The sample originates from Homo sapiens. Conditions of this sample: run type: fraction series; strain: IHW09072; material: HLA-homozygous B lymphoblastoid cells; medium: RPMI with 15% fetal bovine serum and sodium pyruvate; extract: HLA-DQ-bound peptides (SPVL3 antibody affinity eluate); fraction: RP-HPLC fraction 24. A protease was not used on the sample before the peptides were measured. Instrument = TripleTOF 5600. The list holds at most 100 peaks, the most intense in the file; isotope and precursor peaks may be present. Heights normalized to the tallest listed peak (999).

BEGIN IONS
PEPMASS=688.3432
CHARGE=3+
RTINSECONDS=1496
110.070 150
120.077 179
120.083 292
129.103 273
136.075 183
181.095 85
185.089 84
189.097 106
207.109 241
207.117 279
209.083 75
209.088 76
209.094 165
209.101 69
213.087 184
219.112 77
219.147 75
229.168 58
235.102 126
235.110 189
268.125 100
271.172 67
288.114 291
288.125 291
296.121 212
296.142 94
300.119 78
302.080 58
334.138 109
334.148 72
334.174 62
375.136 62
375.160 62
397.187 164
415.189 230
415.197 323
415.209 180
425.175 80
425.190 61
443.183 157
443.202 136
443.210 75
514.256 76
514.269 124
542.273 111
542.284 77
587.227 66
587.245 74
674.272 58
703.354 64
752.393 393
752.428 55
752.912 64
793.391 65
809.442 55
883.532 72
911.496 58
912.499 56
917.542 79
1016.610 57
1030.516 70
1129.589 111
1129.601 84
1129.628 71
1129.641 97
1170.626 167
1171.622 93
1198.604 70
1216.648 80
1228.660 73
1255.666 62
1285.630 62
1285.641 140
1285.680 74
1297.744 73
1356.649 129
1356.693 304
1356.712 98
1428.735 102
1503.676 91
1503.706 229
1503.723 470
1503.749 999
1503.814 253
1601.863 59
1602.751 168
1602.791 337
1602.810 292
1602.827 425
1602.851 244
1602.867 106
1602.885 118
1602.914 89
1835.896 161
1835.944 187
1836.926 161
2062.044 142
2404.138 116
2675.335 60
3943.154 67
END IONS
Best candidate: EPSFVFADVIRKSPDSPDG [0.99]
Modified residues: none; Calculated mass: 2062.0007 Da; Precursor error: +3.4 ppm; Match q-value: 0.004; From protein: Semaphorin-4D (SEMA4D, Q92854); Residues the ladder does not order: E1-F4, V9-K12, P14-D15, P17-G19
Identified fragments: [(120.083, "imm F"), (209.094, "b2-H2O"), (288.114, "y3"), (296.121, "b3-H2O"), (300.119, "internal-SPD"), (334.138, "internal-FAD"), (334.174, "internal-SFV"), (375.160, "y4"), (443.202, "b4-H2O"), (542.273, "b5-H2O"), (587.227, "y6"), (674.272, "y7"), (752.393, "y14++"), (793.391, "y15-NH3++"), (1170.626, "y11"), (1171.622, "y11 isotope"), (1285.641, "y12"), (1356.693, "y13"), (1503.749, "y14"), (1602.810, "y15")]